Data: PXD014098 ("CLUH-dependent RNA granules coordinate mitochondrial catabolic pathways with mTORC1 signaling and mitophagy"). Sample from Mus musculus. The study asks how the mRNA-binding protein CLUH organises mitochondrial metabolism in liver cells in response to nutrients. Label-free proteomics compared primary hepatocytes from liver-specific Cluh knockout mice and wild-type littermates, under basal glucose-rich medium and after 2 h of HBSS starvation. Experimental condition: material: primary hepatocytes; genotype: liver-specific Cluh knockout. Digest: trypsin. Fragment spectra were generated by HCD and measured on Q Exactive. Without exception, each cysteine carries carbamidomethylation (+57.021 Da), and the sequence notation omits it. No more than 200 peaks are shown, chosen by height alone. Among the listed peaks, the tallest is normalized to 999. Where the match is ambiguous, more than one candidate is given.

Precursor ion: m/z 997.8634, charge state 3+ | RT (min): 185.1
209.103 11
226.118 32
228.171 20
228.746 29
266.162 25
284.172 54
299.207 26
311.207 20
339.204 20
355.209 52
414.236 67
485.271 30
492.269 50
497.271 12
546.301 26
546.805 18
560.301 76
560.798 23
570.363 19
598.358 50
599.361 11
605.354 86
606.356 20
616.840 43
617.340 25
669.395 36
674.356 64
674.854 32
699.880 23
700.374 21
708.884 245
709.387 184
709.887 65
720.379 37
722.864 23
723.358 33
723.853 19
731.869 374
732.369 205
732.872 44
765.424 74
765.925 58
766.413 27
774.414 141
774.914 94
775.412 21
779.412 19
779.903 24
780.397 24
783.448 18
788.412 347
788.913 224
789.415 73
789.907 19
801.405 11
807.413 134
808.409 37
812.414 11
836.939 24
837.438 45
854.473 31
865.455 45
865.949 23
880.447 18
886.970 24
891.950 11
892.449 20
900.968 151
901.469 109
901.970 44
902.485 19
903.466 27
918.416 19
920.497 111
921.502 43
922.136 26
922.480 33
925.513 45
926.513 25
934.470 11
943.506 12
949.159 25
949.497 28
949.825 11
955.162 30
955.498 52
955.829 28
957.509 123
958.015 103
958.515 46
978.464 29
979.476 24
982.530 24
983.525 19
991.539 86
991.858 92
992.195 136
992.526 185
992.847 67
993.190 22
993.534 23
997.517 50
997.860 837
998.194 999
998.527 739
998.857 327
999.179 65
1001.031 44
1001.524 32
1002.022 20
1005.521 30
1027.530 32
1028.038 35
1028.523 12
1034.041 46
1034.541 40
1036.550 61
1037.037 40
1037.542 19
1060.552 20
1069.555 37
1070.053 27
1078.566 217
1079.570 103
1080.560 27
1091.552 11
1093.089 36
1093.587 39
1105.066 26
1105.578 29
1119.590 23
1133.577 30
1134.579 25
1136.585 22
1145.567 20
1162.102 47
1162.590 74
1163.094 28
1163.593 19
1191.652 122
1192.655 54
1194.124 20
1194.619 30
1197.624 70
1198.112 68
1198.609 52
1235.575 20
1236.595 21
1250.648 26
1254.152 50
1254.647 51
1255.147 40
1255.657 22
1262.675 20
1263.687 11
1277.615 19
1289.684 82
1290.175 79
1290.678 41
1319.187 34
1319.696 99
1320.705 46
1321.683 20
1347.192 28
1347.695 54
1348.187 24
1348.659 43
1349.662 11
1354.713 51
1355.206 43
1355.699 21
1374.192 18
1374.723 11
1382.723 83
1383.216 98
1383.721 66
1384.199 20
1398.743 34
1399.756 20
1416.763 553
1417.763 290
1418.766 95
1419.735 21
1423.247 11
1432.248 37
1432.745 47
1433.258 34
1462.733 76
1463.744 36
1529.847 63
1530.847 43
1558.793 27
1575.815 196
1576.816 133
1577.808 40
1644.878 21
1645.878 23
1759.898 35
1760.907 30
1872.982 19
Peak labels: 284.172 y2, 355.209 y3, 492.269 y4, 605.354 y5, 720.379 y6, 807.413 y7, 920.497 y8, 991.539 y9, 1078.566 y10, 1191.652 y11, 1262.675 y12, 1319.696 y13, 1416.763 y14, 708.884 y14^2, 1529.847 y15, 765.424 y15^2, 1644.878 y16, 1759.898 y17, 880.447 y17^2, 1872.982 y18, 1005.521 y19^2, 1034.041 y20^2, 1069.555 y21^2, 1105.066 y22^2, 1162.102 y23^2, 1197.624 y24^2, 1254.152 y25^2, 1289.684 y26^2, 1347.192 y27^2, 1382.723 y28^2, 922.136 y28^3, 1432.248 y29^2, 955.162 y29^3, 228.171 b2, 299.207 b3, 414.236 b4, 485.271 b5, 598.358 b6, 669.395 b7, 783.448 b8, 854.473 b9, 925.513 b10, 982.530 b11, 1119.590 b12, 560.301 b12^2, 616.840 b13^2, 1347.695 b14, 674.356 b14^2, 1462.733 b15, 731.869 b15^2, 1575.815 b16, 788.412 b16^2, 836.939 b17^2, 865.455 b18^2, 900.968 b19^2, 957.509 b20^2, 1001.031 b21^2, 1036.550 b22^2, 1093.089 b23^2, 1194.124 b25^2, 1250.648 b26^2, 1319.187 b27^2, 1354.713 b28^2, 1423.247 b29^2, 266.162 y2-18, 902.485 y8-18, 903.466 y8-17, 1060.552 y10-18, 1398.743 y14-18, 699.880 y14-18^2, 1374.192 y28-17^2, 766.413 b8-17, 837.438 b9-17, 722.864 b15-18^2, 723.358 b15-17^2, 1558.793 b16-17, 779.412 b16-18^2, 779.903 b16-17^2, 891.950 b19-18^2, 892.449 b19-17^2, 1027.530 b22-18^2, 570.363 a6, 991.858 p-18^3, 997.860 p^3, 209.103 internal HA, 226.118 internal PGA, 339.204 internal LPGA, 497.271 internal PGALSA, 560.798 b12^2 M+1, 599.361 b6 M+1, 606.356 y5 M+1, 617.340 b13^2 M+1, 674.854 b14^2 M+1, 709.387 y14^2 M+1, 709.887 y14^2 M+2, 732.369 b15^2 M+1, 732.872 b15^2 M+2, 765.925 y15^2 M+1, 788.913 b16^2 M+1, 789.415 b16^2 M+2, 808.409 y7 M+1, 865.949 b18^2 M+1, 901.469 b19^2 M+1, 901.970 b19^2 M+2, 921.502 y8 M+1, 926.513 b10 M+1, 955.498 y29^3 M+1, 955.829 y29^3 M+2, 958.015 b20^2 M+1, 958.515 b20^2 M+2, 992.195 p-18^3 M+1, 992.526 p-18^3 M+2, 998.194 p^3 M+1, 998.527 p^3 M+2, 998.857 p^3 M+3, 1001.524 b21^2 M+1, 1002.022 b21^2 M+2, 1028.038 b22-18^2 M+1, 1034.541 y20^2 M+1, 1070.053 y21^2 M+1, 1079.570 y10 M+1, 1093.587 b23^2 M+1, 1192.655 y11 M+1, 1194.619 b25^2 M+1, 1254.647 y25^2 M+1, 1255.147 y25^2 M+2, 1255.657 y25^2 M+3, 1263.687 y12 M+1, 1290.175 y26^2 M+1, 1290.678 y26^2 M+2, 1320.705 y13 M+1, 1355.206 b28^2 M+1, 1355.699 b28^2 M+2, 1383.216 y28^2 M+1, 1383.721 y28^2 M+2, 1399.756 y14-18 M+1, 1417.763 y14 M+1, 1418.766 y14 M+2, 1432.745 y29^2 M+1, 1433.258 y29^2 M+2, 1463.744 b15 M+1, 1530.847 y15 M+1, 1576.816 b16 M+1, 1577.808 b16 M+2, 1645.878 y16 M+1, 1760.907 y17 M+1
Putative IDs:
* KVADALANAAGHLDDLPGALSALSDLHAHK (confidence 0.99)
Mods: none | Elemental formula: C130H211N39O42 | Error: +3.7 ppm | Share of listed intensity explained: 88% | Bonds covered: 29 of 29 | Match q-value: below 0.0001 | Neutral mass: 2990.568 Da | Order not fixed by the main ion series: none